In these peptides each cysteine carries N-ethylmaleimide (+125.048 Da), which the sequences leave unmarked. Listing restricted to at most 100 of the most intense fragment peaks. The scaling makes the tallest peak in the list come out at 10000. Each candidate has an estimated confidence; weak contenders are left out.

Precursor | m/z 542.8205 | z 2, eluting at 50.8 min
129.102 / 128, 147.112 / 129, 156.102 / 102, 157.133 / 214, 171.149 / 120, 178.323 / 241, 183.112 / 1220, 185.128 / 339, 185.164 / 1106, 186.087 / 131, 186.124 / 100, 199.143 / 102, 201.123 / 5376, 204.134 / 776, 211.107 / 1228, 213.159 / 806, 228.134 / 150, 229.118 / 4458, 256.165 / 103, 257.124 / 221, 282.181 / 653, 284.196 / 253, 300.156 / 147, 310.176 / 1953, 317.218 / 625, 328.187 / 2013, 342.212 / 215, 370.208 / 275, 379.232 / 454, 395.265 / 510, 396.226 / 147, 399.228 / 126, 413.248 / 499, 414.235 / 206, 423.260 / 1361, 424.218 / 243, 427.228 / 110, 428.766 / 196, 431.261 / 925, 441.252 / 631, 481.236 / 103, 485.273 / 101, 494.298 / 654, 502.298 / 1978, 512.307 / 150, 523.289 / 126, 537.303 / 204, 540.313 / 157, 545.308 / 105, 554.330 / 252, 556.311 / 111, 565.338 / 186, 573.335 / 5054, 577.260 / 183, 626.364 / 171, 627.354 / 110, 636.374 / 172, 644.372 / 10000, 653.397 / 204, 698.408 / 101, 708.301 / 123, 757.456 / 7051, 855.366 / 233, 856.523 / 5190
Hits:
1) EVVLAAANIGK - high, 99%
Modified residues: none
Chemical formula: C48H85N13O15
Monoisotopic mass: 1083.6288 Da
Intensity explained: 90%
Bond coverage: 9 of 10
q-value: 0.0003
Observed mass: 1083.626 Da
Fragment annotation: 644.372 is y7 | 757.456 is y8 | 201.123 is a2 | 856.523 is y9 | 573.335 is y6 | 229.118 is b2 | 328.187 is b3 | 502.298 is y5 | 310.176 is b3-H2O | 423.260 is b4-H2O | 211.107 is b2-H2O | 185.164 is internal VL-CO | 431.261 is y4 | 213.159 is internal VL | 204.134 is y2 | 494.298 is b5-H2O | 317.218 is y3 | 413.248 is y4-H2O | 379.232 is y8²⁺ | 185.128 is internal LA | 370.208 is internal AANI | 284.196 is internal VLA | 257.124 is internal AAN | 157.133 is internal LA-CO | 414.235 is y4-NH3 | 428.766 is y9²⁺ | 565.338 is b6-H2O | 636.374 is b7-H2O | 512.307 is b5 | 228.134 is internal NI | 186.087 is internal AN | 147.112 is y1 | 129.102 is y1-H2O | 171.149 is internal VV-CO | 556.311 is y6-NH3 | 256.165 is internal LAA | 199.143 is internal VV | 485.273 is y5-NH3 | 186.124 is y2-H2O

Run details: The study's record names Yarrowia lipolytica and Rhodotorula toruloides. Experimental condition: strain: IFO0880; material: cells; method: label-free data-dependent acquisition, Orbitrap Fusion Lumos. Cleavage enzyme: trypsin. Dissociation method: HCD.